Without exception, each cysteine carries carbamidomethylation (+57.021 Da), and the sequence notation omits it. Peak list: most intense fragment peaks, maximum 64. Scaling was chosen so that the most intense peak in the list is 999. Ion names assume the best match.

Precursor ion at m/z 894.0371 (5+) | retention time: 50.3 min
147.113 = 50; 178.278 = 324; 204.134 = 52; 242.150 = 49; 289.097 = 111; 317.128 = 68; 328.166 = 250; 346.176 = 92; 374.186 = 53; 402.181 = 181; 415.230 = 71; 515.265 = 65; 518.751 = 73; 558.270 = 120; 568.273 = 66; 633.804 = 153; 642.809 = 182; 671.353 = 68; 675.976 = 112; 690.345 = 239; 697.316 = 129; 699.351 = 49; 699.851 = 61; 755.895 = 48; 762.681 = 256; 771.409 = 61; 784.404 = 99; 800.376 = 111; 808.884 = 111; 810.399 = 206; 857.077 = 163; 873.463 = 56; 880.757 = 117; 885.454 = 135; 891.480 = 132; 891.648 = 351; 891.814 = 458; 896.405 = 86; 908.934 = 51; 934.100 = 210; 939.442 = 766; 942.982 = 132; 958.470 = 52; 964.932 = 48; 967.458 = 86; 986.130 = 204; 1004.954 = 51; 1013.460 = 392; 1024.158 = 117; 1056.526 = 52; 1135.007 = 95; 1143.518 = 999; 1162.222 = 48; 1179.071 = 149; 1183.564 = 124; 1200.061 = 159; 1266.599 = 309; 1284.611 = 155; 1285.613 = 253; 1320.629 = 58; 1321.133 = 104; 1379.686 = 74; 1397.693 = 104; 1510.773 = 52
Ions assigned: 147.113: y1; 204.134: y2; 896.405: y15++; 964.932: y16++; 1013.460: y17++; 675.976: y17+++; 1143.518: y19++; 762.681: y19+++; 1200.061: y20++; 800.376: y20+++; 857.077: y22+++; 1320.629: y23++; 880.757: y23+++; 934.100: y24+++; 986.130: y26+++; 568.273: b5; 697.316: b6; 810.399: b7; 939.442: b8; 518.751: b9++; 1183.564: b10; 1284.611: b11; 642.809: b11++; 1397.693: b12; 699.351: b12++; 1510.773: b13; 755.895: b13++; 784.404: b14++; 1004.954: y17-NH3++; 1135.007: y19-NH3++; 1266.599: b11-H2O; 633.804: b11-H2O++; 1379.686: b12-H2O; 690.345: b12-H2O++; 242.150: AGL internal; 289.097: QC internal; 317.128: GVC internal; 328.166: PFT-H2O internal; 346.176: PFT internal; 402.181: CAGL internal; 699.851: b12++ isotope; 1321.133: y23++ isotope
Interpretation: DTTHLEIEPFTLLGVCAGLIPYPHHNQSPRNTYQCAMGK
Confidence: 99%
Formula: C196H301N55O59S3
Calculated mass: 4465.1406 Da
Mass error: +1.9 ppm
Backbone bonds with an ion: 20 of 38
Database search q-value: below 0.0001
Observed mass: 4465.149 Da

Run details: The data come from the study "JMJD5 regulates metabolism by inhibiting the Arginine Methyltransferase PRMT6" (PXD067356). Species in the dataset: Homo sapiens and Mus musculus. Sample details: genotype: JMJD5 catalytically dead mutant. The sample was digested using trypsin. MS2 spectra: HCD, acquired on Orbitrap Fusion Lumos.